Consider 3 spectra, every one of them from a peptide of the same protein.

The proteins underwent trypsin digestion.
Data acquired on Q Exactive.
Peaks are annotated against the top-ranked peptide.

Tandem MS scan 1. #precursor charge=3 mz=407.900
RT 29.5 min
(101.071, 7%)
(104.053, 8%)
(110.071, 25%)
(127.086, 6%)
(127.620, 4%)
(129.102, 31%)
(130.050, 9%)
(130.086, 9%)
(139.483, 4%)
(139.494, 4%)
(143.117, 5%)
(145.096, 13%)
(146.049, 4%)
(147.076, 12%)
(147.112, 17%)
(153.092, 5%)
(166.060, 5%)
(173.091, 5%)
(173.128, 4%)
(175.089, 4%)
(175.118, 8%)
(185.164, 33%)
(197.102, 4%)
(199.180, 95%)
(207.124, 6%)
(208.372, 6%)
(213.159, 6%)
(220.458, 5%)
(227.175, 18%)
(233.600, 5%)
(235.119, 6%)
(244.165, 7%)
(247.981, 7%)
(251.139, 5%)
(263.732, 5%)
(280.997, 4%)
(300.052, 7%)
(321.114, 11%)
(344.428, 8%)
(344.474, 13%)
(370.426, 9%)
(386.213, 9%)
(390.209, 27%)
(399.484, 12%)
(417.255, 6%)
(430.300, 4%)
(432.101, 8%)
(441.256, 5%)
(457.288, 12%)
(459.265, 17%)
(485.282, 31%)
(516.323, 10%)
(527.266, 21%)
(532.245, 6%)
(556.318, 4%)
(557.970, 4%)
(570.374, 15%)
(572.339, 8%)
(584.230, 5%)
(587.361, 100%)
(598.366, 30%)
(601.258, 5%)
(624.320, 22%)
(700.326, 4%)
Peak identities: 175.12 y1, 390.21 y4, 527.27 y5, 624.32 y6, 386.21 b4, 485.28 b5, 598.37 b6, 197.10 b2-NH3, 457.29 a5, 570.37 a6, 110.07 H immonium
Possible sequences:
1. RGATVLPHGTGR (99%)

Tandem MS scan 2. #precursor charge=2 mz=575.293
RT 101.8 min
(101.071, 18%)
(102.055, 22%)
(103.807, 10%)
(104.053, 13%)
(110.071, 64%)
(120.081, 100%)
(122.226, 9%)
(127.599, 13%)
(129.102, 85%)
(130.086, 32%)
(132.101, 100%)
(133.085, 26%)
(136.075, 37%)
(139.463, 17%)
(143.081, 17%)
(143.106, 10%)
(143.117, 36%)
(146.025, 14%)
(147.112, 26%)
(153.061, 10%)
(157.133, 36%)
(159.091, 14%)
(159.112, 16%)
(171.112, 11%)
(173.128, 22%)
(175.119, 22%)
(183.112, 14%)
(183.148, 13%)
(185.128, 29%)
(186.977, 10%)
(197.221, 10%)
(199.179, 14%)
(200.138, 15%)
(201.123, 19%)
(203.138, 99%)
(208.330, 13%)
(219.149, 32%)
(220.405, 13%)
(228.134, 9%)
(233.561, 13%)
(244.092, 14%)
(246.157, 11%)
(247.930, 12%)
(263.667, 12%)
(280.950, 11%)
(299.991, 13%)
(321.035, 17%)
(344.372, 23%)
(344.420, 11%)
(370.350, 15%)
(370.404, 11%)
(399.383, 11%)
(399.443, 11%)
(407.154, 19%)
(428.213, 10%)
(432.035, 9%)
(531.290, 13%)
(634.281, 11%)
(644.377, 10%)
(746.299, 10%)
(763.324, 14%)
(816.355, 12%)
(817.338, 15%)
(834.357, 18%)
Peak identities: 132.10 y1, 203.14 y2, 407.15 b3, 634.28 b5, 763.32 b6, 834.36 b7, 185.13 y2-H2O, 746.30 b6-NH3, 816.36 b7-H2O, 817.34 b7-NH3, 101.07 a1, 428.21 INEA internal, 102.06 E immonium, 136.08 Y immonium
Possible sequences:
1. QYDINEAIAL (99%)

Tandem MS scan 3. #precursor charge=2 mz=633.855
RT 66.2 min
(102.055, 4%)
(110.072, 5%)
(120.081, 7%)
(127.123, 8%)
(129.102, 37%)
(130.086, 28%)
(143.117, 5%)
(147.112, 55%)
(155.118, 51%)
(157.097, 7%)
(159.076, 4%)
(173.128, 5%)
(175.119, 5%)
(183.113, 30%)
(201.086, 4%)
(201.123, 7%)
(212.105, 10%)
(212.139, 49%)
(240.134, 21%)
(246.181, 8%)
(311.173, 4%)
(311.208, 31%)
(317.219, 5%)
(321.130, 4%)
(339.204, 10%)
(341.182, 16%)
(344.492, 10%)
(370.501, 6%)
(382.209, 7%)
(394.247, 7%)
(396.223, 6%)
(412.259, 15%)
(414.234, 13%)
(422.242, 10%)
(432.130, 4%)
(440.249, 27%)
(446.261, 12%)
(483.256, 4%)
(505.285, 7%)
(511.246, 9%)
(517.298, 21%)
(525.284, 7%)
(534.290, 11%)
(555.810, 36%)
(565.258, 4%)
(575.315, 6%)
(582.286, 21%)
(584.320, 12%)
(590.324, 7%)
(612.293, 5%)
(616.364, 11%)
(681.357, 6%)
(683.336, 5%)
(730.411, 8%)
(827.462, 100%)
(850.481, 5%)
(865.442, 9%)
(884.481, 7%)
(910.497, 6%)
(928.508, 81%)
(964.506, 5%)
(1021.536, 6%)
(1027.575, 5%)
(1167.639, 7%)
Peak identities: 147.11 y1, 246.18 y2, 317.22 y3, 446.26 y4, 517.30 y5, 616.36 y6, 730.41 y7, 827.46 y8, 414.23 y8++, 928.51 y9, 1027.58 y10, 555.81 y11++, 1167.64 y12, 584.32 y12++, 157.10 b2, 240.13 b3, 339.20 b4, 440.25 b5, 1021.54 b11, 130.09 y1-NH3, 910.50 y9-H2O, 505.29 y10-H2O++, 575.32 y12-H2O++, 422.24 b5-H2O, 129.10 a2, 212.14 a3, 311.21 a4, 155.12 T[Dehydrated]V-CO internal, 173.13 VT-CO internal, 183.11 T[Dehydrated]V internal, 201.09 AE internal, 201.12 VT internal, 212.11 PN internal, 311.17 PNV internal, 341.18 GT[Dehydrated]VT internal, 382.21 PNVA internal, 582.29 PNVAEA internal, 102.06 E immonium
Possible sequences:
1. VGT[Dehydrated]VTPNVAEAVK (90%)

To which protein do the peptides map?
Large ribosomal subunit protein uL1 (rplA, P0A7L2, Escherichia coli).

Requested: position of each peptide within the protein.
QYDINEAIAL (20-29), RGATVLPHGTGR (60-71), VGTVTPNVAEAVK (142-154).

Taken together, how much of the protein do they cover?
That is 35 of 234 residues, so 15%.